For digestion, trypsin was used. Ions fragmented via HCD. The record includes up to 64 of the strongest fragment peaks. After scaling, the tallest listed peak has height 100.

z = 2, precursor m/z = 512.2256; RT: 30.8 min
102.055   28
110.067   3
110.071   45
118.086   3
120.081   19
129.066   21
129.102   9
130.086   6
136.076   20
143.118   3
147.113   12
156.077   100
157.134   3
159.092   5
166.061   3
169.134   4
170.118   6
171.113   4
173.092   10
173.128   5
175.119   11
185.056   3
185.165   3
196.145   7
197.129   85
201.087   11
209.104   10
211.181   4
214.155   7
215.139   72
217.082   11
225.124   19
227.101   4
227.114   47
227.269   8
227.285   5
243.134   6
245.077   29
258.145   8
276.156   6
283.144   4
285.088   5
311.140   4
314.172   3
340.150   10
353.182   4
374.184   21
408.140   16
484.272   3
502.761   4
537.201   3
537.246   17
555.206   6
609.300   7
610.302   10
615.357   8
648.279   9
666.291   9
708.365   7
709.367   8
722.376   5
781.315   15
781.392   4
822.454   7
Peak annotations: 156.077 (y1 +H); 227.114 (y2 +A); 374.184 (y3 +F); 537.246 (y4 +Y); 666.291 (y5 +E); 781.315 (y6 +D); 243.134 (b2 +EI); 209.104 (y2-H2O); 648.279 (y5-H2O); 225.124 (b2-H2O); 340.150 (b3-H2O); 102.055 (a1); 215.139 (a2); 217.082 (int. DE-CO); 245.077 (int. DE); 283.144 (int. YF-CO); 311.140 (int. YF); 408.140 (int. DEY); 555.206 (int. DEYF); 110.071 (imm(H)); 120.081 (imm(F)); 136.076 (imm(Y))
Plausible peptides: {"EIDEYFAH": "99%"}
Calculated mass: 1022.4345 Da | Share of listed intensity explained: 60% | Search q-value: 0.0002 | Neutral mass: 1022.437 Da | Termini: one end was not made by the enzyme | Order not shown by the fragments: E1-I2